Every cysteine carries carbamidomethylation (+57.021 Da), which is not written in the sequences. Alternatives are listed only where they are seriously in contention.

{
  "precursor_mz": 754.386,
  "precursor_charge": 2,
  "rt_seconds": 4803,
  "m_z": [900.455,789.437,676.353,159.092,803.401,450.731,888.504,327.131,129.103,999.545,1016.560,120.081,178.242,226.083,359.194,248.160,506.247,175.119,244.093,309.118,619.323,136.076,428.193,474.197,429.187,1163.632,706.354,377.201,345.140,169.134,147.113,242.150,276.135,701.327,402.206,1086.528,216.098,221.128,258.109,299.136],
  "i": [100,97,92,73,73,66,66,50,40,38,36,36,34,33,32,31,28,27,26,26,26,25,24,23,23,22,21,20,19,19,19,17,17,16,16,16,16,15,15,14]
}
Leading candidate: ENTFQVLGLEETK
Chance of being right: 99%
Chemical formula: C66H106N16O24; Explained intensity: 56%; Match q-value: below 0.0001; Protein's organism: Moorella thermoacetica; Precursor neutral mass: 1506.757 Da; Residues whose order the peaks leave open: E1-N2
What each peak is: 789.437 y7 | 676.353 y6 | 888.504 y8 | 327.131 b3-H2O | 129.103 y1-H2O | 999.545 y9-NH3 | 1016.560 y9 | 120.081 imm. F | 226.083 b2-H2O | 359.194 y3-H2O | 248.160 y2 | 506.247 y4 | 244.093 b2 | 619.323 y5 | 474.197 b4-H2O | 1163.632 y10 | 377.201 y3 | 345.140 b3 | 147.113 y1 | 276.135 internal FQ | 701.327 b6-H2O | 216.098 a2

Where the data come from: Sample from Moorella thermoacetica ATCC 39073. Recorded for this sample: strain: ATCC 39073. Proteins were digested with trypsin. Fragmentation by HCD; spectra measured on Orbitrap Fusion Lumos.